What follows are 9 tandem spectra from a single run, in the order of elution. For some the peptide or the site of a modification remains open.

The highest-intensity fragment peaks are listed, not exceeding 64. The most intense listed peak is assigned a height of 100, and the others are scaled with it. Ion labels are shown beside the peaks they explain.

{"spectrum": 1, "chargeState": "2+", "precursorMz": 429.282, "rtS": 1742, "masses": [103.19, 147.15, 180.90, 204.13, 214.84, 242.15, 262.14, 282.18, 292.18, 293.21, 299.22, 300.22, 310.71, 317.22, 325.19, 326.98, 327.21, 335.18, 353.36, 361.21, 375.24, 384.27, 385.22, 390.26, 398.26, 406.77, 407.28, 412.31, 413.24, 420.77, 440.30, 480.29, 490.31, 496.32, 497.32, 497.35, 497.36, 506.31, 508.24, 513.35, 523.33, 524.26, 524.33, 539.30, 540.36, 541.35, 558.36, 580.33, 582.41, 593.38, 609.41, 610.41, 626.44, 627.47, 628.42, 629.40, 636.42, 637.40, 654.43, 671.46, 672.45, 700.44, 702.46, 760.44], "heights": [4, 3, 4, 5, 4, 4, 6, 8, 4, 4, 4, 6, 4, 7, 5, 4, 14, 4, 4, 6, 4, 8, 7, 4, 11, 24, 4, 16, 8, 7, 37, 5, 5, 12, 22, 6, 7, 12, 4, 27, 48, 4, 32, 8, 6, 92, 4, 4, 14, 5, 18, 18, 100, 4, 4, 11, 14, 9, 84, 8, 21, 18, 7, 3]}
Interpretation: none found
Measured neutral mass: 856.549 Da

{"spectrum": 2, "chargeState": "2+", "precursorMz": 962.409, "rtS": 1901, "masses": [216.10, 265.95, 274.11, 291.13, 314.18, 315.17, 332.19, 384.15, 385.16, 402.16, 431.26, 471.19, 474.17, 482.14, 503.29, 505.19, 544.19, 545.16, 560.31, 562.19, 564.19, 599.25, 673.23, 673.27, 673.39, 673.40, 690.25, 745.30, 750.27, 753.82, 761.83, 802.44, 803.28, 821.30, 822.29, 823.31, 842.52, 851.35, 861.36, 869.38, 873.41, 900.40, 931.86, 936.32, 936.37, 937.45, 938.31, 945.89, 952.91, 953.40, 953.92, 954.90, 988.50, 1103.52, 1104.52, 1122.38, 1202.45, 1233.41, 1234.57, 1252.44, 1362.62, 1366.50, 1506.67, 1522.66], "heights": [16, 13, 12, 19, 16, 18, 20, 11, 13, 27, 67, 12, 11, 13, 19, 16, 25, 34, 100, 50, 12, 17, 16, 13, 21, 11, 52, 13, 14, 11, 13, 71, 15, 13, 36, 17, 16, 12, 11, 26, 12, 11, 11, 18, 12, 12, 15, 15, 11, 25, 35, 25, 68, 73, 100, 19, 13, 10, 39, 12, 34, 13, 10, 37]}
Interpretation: none found
Measured neutral mass: 1922.803 Da

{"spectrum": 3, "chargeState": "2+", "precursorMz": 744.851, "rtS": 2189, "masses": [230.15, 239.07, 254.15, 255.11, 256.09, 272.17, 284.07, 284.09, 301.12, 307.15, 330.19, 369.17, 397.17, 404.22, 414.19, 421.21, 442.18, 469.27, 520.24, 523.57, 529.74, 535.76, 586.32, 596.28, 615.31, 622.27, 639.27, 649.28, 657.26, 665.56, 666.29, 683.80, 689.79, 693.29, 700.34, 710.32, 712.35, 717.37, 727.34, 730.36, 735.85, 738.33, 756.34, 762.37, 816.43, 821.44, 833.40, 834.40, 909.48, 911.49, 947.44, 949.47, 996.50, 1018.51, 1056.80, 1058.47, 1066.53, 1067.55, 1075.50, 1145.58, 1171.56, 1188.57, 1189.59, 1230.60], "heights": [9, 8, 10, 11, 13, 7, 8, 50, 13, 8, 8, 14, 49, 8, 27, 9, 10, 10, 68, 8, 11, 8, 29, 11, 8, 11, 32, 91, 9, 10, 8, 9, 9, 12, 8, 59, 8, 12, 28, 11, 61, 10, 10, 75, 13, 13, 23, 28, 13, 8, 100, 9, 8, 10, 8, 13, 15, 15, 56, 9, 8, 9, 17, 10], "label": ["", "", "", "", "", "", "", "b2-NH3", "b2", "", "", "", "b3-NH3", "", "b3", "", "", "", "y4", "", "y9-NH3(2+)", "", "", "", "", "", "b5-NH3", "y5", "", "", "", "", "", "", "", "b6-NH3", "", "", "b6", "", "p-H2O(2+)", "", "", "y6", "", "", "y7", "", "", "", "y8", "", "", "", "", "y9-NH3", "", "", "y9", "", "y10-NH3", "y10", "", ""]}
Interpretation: [+57.0215]-QDLQNALEESER
Certainty: 55%
Runners-up: QD[+57.0215]LQNALEESER (prob. 15%); anything else (prob. 30%)
Measured neutral mass: 1487.687 Da

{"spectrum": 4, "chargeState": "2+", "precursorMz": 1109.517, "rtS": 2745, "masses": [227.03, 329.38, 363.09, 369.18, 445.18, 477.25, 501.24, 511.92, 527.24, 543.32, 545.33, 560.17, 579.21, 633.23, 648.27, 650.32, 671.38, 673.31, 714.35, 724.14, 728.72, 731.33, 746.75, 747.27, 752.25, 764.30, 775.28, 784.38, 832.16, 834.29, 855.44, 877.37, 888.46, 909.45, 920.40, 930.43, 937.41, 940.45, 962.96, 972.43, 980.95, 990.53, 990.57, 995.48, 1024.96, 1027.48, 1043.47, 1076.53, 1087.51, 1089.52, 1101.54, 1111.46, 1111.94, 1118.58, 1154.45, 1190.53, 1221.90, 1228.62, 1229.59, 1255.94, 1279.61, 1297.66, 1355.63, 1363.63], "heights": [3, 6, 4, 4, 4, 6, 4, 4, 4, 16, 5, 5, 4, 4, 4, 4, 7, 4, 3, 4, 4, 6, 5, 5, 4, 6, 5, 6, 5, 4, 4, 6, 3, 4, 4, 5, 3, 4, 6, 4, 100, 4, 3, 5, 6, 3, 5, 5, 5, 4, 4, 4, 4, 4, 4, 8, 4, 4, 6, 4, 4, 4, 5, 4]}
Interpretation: no reliable match
Measured neutral mass: 2217.019 Da

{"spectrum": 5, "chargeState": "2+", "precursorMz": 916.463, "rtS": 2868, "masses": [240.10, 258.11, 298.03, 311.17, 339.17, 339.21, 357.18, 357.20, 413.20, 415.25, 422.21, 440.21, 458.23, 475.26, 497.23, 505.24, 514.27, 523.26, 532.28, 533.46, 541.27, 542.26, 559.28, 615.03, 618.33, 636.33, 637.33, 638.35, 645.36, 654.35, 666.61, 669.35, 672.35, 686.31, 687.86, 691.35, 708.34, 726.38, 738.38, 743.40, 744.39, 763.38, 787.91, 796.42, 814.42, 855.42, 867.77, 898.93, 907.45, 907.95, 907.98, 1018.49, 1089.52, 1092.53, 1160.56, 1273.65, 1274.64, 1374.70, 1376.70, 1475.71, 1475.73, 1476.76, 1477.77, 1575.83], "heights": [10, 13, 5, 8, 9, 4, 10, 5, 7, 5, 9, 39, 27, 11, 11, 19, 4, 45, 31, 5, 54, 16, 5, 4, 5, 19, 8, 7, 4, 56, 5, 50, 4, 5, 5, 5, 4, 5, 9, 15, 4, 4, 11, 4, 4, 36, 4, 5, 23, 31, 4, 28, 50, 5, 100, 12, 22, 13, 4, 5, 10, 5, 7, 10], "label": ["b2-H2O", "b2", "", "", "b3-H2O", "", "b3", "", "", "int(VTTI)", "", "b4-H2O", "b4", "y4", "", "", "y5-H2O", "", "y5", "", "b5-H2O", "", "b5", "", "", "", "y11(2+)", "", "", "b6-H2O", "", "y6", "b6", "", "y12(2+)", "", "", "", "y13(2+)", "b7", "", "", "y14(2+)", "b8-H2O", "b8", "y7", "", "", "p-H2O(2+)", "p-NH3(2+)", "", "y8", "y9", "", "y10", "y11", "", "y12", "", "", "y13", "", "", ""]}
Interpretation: [+57.0215]-EAVTTIAAYWHGTQAR
Certainty: 60%
Runners-up: E[+57.0215]AVTTIAAYWHGTQAR (prob. 5%); anything else (prob. 35%)
Measured neutral mass: 1830.911 Da

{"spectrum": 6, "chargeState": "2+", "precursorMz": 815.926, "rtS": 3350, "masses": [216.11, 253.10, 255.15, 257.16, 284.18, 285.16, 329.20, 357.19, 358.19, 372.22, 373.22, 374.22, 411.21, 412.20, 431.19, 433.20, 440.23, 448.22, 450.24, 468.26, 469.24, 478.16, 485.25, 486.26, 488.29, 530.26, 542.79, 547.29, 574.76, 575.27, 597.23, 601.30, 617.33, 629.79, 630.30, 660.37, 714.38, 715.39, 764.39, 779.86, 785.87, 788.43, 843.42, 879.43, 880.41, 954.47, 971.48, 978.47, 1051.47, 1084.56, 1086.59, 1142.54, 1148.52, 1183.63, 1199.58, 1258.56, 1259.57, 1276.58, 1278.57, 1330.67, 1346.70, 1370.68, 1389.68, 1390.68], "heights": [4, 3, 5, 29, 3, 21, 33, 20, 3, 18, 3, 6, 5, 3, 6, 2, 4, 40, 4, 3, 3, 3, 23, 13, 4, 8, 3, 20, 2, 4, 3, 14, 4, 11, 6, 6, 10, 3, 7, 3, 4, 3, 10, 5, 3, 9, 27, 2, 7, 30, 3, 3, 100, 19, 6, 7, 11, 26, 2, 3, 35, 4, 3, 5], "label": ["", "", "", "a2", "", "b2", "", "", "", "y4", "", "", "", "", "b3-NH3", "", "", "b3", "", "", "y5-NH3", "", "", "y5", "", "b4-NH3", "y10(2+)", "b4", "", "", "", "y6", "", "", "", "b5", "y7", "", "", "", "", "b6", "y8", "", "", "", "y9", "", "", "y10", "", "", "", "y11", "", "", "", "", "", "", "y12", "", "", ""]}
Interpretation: [+57.0215]-NIYVLQELDNPGAK
Certainty: 65%
Runners-up: anything else (prob. 35%)
Measured neutral mass: 1629.837 Da

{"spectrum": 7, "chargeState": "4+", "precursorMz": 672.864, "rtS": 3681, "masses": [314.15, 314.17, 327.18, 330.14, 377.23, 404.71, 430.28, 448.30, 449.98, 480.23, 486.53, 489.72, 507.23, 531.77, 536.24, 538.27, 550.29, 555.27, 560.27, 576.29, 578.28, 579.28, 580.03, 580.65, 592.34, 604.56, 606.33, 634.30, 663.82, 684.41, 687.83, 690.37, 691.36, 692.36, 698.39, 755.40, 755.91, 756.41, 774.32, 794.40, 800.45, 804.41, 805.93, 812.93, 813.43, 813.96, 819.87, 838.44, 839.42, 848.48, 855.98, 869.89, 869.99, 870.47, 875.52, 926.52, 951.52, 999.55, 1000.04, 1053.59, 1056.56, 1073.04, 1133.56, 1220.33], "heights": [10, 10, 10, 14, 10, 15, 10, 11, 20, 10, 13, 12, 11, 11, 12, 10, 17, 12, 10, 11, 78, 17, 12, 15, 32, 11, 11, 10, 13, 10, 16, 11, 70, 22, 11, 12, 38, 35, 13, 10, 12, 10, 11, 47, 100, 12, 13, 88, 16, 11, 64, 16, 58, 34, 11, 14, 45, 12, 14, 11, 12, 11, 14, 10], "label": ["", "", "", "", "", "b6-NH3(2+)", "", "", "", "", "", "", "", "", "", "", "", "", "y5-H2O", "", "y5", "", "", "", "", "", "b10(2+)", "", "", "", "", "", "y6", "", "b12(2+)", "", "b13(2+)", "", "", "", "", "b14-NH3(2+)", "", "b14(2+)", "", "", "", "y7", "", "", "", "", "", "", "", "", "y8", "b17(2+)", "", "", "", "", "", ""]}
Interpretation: [+57.0215]-NNVRRQATTIIADNIIFLSDQTK
Certainty: 30%
Runners-up: anything else (prob. 70%)
Measured neutral mass: 2687.427 Da

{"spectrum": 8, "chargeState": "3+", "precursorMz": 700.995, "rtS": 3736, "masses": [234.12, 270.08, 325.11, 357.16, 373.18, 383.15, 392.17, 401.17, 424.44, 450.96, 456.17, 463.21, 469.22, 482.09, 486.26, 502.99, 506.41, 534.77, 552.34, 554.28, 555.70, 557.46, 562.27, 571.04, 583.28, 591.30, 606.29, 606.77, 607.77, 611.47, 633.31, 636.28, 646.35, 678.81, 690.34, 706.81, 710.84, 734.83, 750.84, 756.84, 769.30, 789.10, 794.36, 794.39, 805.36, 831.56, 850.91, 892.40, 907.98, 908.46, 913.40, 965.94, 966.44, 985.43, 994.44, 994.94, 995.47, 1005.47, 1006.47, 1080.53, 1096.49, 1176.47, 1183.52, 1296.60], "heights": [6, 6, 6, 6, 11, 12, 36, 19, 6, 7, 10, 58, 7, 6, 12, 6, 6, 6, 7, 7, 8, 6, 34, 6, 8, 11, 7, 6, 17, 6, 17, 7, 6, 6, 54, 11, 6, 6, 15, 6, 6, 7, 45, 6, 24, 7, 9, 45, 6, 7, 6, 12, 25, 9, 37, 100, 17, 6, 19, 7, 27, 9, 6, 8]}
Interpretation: unassigned
Measured neutral mass: 2099.963 Da

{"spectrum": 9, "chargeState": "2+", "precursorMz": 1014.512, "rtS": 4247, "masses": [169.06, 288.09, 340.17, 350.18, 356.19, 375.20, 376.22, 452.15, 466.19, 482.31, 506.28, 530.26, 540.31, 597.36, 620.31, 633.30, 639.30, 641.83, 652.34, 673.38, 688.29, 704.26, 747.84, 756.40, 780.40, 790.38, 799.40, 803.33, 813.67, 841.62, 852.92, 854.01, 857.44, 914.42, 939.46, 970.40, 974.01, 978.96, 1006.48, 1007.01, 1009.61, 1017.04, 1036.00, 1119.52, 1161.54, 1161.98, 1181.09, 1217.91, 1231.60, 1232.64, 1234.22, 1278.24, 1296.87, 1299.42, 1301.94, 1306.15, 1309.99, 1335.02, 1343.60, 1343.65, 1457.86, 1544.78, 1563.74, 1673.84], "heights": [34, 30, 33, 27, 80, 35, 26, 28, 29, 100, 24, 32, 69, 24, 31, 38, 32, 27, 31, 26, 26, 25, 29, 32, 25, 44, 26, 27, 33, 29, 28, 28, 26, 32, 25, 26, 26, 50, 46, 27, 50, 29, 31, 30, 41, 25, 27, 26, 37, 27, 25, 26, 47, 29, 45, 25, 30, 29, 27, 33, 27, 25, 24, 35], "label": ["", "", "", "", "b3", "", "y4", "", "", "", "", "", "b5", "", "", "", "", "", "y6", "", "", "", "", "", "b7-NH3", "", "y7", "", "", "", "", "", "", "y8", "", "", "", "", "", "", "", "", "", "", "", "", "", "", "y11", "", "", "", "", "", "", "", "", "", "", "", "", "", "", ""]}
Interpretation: [+57.0215]-GQLLAEQLGFDFFEASAK
Certainty: 40%
Runners-up: anything else (prob. 60%)
Measured neutral mass: 2027.009 Da

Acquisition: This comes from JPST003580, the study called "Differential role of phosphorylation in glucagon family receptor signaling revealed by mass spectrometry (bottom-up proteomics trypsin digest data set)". Derived from Homo sapiens. Recorded for this sample: strain: FreeStyle 293-F; material: cells; treatment: vehicle (DMSO); time: 10 min. Protein cleavage by trypsin.